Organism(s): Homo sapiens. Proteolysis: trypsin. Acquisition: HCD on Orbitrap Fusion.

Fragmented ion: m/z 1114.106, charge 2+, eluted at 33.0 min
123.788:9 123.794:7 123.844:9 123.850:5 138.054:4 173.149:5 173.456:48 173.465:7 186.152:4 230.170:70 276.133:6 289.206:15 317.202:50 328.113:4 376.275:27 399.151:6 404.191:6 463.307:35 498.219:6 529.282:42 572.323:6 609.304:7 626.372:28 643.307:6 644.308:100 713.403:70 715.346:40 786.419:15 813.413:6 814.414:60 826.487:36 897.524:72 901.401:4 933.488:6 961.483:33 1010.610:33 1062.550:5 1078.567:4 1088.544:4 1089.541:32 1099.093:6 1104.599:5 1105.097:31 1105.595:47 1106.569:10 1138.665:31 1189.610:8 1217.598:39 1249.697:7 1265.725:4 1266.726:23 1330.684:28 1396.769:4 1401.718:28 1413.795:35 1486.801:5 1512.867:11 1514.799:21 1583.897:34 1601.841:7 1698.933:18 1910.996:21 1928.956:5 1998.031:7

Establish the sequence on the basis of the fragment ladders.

Precursor m/z 1114.106 at 2+ works out to 2226.197 Da neutral mass.

y series read C-terminus first; origin at water plus a proton (19.018):
y1 376.275: +357.257 = K(+229.16)
y2 463.307: +87.032 = S
y3 626.372: +163.065 = Y
y4 713.403: +87.031 = S
y5 826.487: +113.084 = L/I
y6 897.524: +71.037 = A
y7 1010.610: +113.086 = L/I
y8 1138.665: +128.055 = Q
y9 1266.726: +128.061 = Q
y10 1413.795: +147.069 = F
y11 1512.867: +99.072 = V
y12 1583.897: +71.030 = A
y13 1698.933: +115.036 = D
y15 1910.996: +212.063 = a gap that fits D + P (order open)
Difference between MH+ and the last y ion: 316.21 = S with the terminal +229.16

For the b series, read from the N-terminus and start from a proton (1.007):
b1 317.202: +316.195 = S with the terminal +229.16
b3 529.282: +212.080 = a gap that fits D + P (order open)
b4 644.308: +115.026 = D
b5 715.346: +71.038 = A
b6 814.414: +99.068 = V
b7 961.483: +147.069 = F
b8 1089.541: +128.058 = Q
b9 1217.598: +128.057 = Q
b10 1330.684: +113.086 = L/I
b11 1401.718: +71.034 = A
b12 1514.799: +113.081 = L/I
b13 1601.841: +87.042 = S
MH+ less water exceeds the last b ion by 607.35, corresponding to an unresolved gap

Partial sequence: [+229.1629]-S[212.080]DAVFQQLALSYSK[+229.1629]. Each L may be isoleucine.

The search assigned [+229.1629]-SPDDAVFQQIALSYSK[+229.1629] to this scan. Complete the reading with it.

Gap 212.080 -> PD (212.080)
The peptide's calculated mass is 2226.194 Da.

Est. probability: 99%
Fragment annotation:
tag ion 230.170
int FQ 276.133
a1 289.206
b1 317.202
int PDD 328.113
y1 376.275
int PDDA 399.151
int FQQ 404.191
y2 463.307
int PDDAV 498.219
b3 529.282
y3 626.372
b4 644.308
y4 713.403
b5 715.346
a6 786.419
b6 814.414
y5 826.487
y6 897.524
a7 933.488
b7 961.483
y7 1010.610
b8 1089.541
precursor-H2O²⁺ 1105.097
precursor-NH3²⁺ 1105.595
y8 1138.665
a9 1189.610
b9 1217.598
y9-NH3 1249.697
y9 1266.726
b10 1330.684
y10-NH3 1396.769
b11 1401.718
y10 1413.795
a12 1486.801
y11 1512.867
b12 1514.799
y12 1583.897
b13 1601.841
y13 1698.933
y15 1910.996